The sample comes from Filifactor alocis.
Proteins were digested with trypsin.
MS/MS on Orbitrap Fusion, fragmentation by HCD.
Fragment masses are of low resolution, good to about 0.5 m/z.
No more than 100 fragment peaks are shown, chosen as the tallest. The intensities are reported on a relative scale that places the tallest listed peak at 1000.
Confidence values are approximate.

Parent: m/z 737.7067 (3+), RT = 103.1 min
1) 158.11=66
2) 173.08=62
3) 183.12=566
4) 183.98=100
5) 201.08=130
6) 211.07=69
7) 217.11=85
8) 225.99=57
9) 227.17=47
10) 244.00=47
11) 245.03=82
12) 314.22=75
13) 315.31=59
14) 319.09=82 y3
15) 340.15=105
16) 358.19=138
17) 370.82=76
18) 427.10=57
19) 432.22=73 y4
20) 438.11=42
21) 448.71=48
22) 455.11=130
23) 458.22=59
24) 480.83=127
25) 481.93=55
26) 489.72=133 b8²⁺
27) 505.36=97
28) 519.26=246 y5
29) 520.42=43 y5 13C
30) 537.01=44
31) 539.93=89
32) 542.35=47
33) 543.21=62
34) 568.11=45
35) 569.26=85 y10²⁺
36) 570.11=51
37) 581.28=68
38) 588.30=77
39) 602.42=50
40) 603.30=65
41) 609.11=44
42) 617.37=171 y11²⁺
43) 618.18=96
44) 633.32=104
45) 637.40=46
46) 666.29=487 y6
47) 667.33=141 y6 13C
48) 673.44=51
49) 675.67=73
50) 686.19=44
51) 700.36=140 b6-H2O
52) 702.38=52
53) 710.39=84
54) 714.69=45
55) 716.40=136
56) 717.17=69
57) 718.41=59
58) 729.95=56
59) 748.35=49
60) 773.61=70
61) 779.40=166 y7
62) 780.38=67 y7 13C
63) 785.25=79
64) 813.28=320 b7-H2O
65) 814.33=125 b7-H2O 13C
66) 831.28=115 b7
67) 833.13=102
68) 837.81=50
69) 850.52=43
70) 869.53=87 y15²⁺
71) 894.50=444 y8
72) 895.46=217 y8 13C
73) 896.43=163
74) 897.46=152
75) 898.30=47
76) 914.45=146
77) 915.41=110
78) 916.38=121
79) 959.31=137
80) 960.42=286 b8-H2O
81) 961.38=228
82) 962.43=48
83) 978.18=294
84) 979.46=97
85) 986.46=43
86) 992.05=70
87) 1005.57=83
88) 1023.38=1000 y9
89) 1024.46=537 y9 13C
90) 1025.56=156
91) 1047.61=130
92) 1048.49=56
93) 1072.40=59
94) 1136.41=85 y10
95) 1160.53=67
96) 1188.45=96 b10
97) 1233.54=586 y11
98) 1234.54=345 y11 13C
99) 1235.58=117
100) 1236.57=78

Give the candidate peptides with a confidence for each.
1. ETDKPFLM[Oxidation]PIEDIFSISGR, near certain, 98%

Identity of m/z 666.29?
The ion observed at m/z 666.29 is y6. It represents the last 6 residues (FSISGR), charge 1+.

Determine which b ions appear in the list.
b7, b8 and b10.

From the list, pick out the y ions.
y3, y4, y5, y6, y7, y8, y9, y10, y11 and y15.